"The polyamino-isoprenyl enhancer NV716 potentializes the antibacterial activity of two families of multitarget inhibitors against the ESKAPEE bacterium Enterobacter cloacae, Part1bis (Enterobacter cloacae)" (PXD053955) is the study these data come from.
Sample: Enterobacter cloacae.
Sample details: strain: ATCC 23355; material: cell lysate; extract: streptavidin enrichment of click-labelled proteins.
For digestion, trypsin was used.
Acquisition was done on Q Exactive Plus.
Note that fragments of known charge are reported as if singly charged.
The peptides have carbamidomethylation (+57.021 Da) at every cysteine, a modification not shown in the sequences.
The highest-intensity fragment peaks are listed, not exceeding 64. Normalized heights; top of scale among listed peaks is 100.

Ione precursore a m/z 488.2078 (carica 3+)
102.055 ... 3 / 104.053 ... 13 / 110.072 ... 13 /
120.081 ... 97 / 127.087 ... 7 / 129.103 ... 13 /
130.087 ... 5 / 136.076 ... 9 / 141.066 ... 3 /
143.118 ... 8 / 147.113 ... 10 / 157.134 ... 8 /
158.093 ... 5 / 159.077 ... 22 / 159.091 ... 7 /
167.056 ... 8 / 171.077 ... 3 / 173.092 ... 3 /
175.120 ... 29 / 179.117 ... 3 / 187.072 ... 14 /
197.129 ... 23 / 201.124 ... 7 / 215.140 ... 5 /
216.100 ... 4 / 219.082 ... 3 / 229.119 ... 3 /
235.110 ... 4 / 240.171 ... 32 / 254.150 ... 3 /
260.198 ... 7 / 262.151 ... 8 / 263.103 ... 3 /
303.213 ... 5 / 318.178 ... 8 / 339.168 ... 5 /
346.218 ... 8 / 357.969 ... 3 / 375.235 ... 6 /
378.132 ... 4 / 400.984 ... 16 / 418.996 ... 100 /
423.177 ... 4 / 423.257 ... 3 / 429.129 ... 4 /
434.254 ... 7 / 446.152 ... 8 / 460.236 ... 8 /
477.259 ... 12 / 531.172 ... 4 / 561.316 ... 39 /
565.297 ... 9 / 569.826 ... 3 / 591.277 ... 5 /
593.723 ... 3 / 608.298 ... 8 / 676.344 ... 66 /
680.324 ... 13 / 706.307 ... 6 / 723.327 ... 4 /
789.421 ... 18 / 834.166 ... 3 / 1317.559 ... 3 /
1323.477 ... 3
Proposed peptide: TNDDFFDMMK(carb)R
Posterior probability: 0.90
Mods: carbamylation on K10; Molecular formula: C61H91N17O21S2; Theoretical neutral mass: 1461.6017 Da; Error: -0.1 ppm; Bond coverage: 7 of 10; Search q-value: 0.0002; Taxon: Enterobacter cloacae; Stretches of unproven order: T1-N2
Peak labels:
104.053	immonium M
120.081	immonium F
158.093	y1-NH3
175.120	y1
216.100	b2
346.218	y2
429.129	b4-NH3
446.152	b4
460.236	y3-NH3
477.259	y3
591.277	y4-NH3
608.298	y4
706.307	y5-NH3
723.327	y5